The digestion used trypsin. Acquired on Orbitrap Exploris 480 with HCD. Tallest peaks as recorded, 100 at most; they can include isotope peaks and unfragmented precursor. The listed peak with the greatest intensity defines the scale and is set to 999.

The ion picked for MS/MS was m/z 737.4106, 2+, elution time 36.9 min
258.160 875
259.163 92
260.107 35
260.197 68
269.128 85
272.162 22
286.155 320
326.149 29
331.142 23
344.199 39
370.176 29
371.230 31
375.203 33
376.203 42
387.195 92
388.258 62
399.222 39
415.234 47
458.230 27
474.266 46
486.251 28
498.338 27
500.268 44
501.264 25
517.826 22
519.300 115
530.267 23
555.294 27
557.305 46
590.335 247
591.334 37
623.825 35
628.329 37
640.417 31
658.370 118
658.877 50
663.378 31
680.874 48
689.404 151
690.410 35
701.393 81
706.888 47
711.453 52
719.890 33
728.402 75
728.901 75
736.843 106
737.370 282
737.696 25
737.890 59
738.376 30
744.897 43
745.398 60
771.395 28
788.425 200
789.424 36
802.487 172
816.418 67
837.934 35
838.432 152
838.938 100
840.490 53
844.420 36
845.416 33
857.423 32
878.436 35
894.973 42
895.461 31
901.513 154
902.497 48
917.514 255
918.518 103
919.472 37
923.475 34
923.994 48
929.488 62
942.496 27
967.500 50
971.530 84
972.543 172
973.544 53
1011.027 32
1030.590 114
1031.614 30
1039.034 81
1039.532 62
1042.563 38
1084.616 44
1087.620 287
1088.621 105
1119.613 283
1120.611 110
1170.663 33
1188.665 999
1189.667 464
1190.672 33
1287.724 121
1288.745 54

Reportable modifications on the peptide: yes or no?
No reportable modification.

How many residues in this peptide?
Residues: 13.

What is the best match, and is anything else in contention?
WVTGLDLVAMQIK
Certainty: confident

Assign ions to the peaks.
1188.665 (y11); 258.160 (a2); 1189.667 (y11 13C); 286.155 (b2); 1087.620 (y10); 917.514 (y8); 590.335 (y5); 802.487 (y7); 689.404 (y6); 1287.724 (y12); 519.300 (y4); 1030.590 (y9); 1088.621 (y10 13C); 918.518 (y8 13C); 259.163 (a2 13C); 728.901 (p-NH3++); 728.402 (p-H2O++); 260.197 (y2); 388.258 (y3); 557.305 (b5); 399.222 (int GLDL); 591.334 (y5 13C); 690.410 (y6 13C); 260.107 (int MQ); 1170.663 (y11-H2O); 1190.672 (y11 13C2); 371.230 (y3-NH3); 331.142 (int AMQ); 272.162 (int TGL)

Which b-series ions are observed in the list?
b2 and b5.

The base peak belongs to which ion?
m/z 1188.665 is assigned as y11, that is, the last 11 residues (TGLDLVAMQIK), charge 1+.

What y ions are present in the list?
y2, y3, y4, y5, y6, y7, y8, y9, y10, y11 and y12.